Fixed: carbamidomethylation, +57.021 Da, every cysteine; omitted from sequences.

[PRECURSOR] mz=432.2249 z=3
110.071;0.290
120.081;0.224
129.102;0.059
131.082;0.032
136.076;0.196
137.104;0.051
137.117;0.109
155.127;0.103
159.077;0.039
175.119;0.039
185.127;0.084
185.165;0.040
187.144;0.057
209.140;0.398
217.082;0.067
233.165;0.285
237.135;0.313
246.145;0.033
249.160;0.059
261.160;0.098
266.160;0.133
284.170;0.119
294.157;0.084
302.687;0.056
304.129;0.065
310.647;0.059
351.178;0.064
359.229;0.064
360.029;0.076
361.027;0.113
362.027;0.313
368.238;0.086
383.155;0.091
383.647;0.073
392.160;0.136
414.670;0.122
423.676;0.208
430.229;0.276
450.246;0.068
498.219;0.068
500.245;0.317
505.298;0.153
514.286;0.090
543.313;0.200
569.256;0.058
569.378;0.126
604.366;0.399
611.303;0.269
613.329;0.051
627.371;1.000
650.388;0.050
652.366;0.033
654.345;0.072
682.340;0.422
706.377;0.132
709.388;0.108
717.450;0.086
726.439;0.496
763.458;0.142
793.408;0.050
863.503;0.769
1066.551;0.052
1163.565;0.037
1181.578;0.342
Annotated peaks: y(1) (155.127) | y(2) (284.170) | y(4) (500.245) | y(5) (613.329) | y(9) (1066.551) | y(10) (1181.578) | b(5) (611.303) | b(6) (682.340) | y(1)-H2O (137.117) | y(2)-H2O (266.160) | y(10)-H2O (1163.565) | a(6) (654.345)
Potential peptides:
* IDR(+10.01)TDAISEEK(+8.01) (99%)
Mods: a heavy SILAC label on R3 and a heavy SILAC label on K11; Elemental formula: C40[13C]12H89N9[15N]6O22; Theoretical neutral mass: 1293.6531 Da; Mass error: -0.2 ppm; Explained intensity: 20%; Species: Homo sapiens; Measured neutral mass: 1293.653 Da

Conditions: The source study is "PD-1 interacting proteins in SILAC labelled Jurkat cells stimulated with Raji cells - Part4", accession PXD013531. Species sampled: Homo sapiens. The study identifies proteins that interact with PD-1 in Jurkat T cells expressing Twin-Strep-tagged PD-1 after contact with SILAC heavy-labelled Raji B cells, expressing or lacking PD-L1, that present the superantigen SEE. Cells were analysed before stimulation and after 2 min of stimulation, in three independent replicates. The sample: strain: Jurkat T cells with heavy-labelled Raji B cells; material: PD-1-OST affinity-purified complexes from cell lysate; extract: Strep-Tactin affinity purification. Enzyme used for proteolysis: trypsin. Run on Orbitrap Fusion Lumos. Multiply charged fragments may be listed at their singly charged m/z, since the data were charge-deconvoluted.